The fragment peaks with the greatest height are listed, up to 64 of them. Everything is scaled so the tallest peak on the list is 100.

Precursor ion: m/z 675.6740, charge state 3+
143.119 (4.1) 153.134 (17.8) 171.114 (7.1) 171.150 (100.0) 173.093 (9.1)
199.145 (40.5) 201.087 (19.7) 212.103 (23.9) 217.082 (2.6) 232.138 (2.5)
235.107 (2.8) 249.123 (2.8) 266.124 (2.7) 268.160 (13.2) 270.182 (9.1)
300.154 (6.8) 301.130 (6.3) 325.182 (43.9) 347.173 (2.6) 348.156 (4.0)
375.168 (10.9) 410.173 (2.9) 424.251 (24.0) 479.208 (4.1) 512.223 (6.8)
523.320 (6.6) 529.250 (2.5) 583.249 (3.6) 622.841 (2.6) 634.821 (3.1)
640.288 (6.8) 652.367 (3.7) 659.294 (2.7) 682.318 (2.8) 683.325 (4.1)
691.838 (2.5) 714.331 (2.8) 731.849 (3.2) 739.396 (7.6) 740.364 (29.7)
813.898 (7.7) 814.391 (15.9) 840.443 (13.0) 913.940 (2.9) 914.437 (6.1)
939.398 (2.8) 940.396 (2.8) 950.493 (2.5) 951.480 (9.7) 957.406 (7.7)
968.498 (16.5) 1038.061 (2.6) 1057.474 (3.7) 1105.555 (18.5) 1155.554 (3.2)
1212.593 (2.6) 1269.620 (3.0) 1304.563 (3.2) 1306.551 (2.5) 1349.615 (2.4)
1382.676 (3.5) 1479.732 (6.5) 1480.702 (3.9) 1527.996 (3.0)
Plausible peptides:
1) VVAEFPNYHQTSEVVGDK(+6) (confidence 99%)
Formula: C84[13C]6H135N23O30; Calculated monoisotopic mass: 2023.9946 Da; Precursor mass error: +2.7 ppm; Share of listed intensity explained: 84%; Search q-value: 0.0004; Organism: Mus musculus; Observed mass: 2024.000 Da; Order not fixed by the main ion series: none
Peaks accounted for:
143.119 (4.1)(int. VA-CO) 153.134 (17.8)(y1) 171.114 (7.1)(int. VA) 171.150 (100.0)(a2) 173.093 (9.1)(int. AE-CO)
199.145 (40.5)(b2) 201.087 (19.7)(int. AE) 212.103 (23.9)(int. PN) 217.082 (2.6)(int. SE) 232.138 (2.5)(?)
235.107 (2.8)(?) 249.123 (2.8)(?) 266.124 (2.7)(int. HQ) 268.160 (13.2)(y2) 270.182 (9.1)(b3)
300.154 (6.8)(int. VAE) 301.130 (6.3)(int. YH) 325.182 (43.9)(y3) 347.173 (2.6)(?) 348.156 (4.0)(int. AEF)
375.168 (10.9)(int. PNY) 410.173 (2.9)(?) 424.251 (24.0)(y4) 479.208 (4.1)(?) 512.223 (6.8)(int. PNYH)
523.320 (6.6)(y5) 529.250 (2.5)(?) 583.249 (3.6)(?) 622.841 (2.6)(?) 634.821 (3.1)(y11 2+)
640.288 (6.8)(int. PNYHQ) 652.367 (3.7)(y6) 659.294 (2.7)(?) 682.318 (2.8)(?) 683.325 (4.1)(y12-NH3 2+)
691.838 (2.5)(y12 2+) 714.331 (2.8)(?) 731.849 (3.2)(y13-NH3 2+) 739.396 (7.6)(y7) 740.364 (29.7)(y13 2+)
813.898 (7.7)(y14 2+) 814.391 (15.9)(?) 840.443 (13.0)(y8) 913.940 (2.9)(y16 2+) 914.437 (6.1)(y16 2+ 13C)
939.398 (2.8)(?) 940.396 (2.8)(?) 950.493 (2.5)(y9-H2O) 951.480 (9.7)(y9-NH3) 957.406 (7.7)(?)
968.498 (16.5)(y9) 1038.061 (2.6)(?) 1057.474 (3.7)(?) 1105.555 (18.5)(y10) 1155.554 (3.2)(?)
1212.593 (2.6)(?) 1269.620 (3.0)(?) 1304.563 (3.2)(?) 1306.551 (2.5)(?) 1349.615 (2.4)(?)
1382.676 (3.5)(y12) 1479.732 (6.5)(y13) 1480.702 (3.9)(?) 1527.996 (3.0)(?)

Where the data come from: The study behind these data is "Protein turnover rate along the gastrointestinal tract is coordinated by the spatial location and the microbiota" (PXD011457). The sample originates from Mus musculus. Enzymatic digestion was performed using trypsin. The technique used to fragment the peptides was HCD.